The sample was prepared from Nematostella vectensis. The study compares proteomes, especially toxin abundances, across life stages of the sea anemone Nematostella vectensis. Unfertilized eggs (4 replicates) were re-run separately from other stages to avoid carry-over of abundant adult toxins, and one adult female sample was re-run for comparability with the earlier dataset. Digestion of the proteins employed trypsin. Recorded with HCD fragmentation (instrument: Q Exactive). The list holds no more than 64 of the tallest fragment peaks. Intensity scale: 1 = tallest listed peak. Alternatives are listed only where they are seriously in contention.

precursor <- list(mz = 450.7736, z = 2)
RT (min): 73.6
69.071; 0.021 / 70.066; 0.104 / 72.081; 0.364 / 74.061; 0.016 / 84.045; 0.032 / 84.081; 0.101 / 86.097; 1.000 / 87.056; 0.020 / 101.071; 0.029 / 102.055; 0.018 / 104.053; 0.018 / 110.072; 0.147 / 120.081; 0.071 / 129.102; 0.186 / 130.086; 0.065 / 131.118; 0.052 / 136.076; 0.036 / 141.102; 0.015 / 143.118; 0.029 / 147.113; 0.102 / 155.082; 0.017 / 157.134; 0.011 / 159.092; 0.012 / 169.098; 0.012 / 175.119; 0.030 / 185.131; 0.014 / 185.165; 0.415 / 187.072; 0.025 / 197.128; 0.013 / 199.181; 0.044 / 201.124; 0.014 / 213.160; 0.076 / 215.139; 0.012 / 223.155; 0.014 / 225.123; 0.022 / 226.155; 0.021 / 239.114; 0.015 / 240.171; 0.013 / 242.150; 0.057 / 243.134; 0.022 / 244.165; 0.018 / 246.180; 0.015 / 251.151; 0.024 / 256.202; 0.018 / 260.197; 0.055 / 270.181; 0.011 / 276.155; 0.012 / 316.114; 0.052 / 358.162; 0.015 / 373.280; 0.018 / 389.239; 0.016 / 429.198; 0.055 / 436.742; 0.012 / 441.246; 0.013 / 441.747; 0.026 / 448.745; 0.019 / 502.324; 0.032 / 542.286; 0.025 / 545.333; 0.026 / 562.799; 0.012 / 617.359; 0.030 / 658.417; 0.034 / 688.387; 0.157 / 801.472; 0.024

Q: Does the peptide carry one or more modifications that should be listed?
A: None to report.

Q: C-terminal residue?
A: Lysine, written K.

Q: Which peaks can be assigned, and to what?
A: immonium L/I (86.10) | a2 (185.17) | immonium V (72.08) | y1-H2O (129.10) | y6 (688.39) | y1 (147.11) | immonium K-NH3 (84.08) | b2 (213.16) | y1-NH3 (130.09) | y2 (260.20) | internal IADE (429.20) | internal ADE (316.11) | y4 (502.32) | immonium E-H2O (84.05) | internal AD (187.07) | y7 (801.47) | internal EL-H2O (225.12) | internal EL (243.13) | a3 (256.20) | immonium E (102.06) | y3 (373.28) | internal DEL (358.16) | internal EL-CO (215.14)

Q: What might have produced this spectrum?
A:
* VIADELLK (confident, 99%)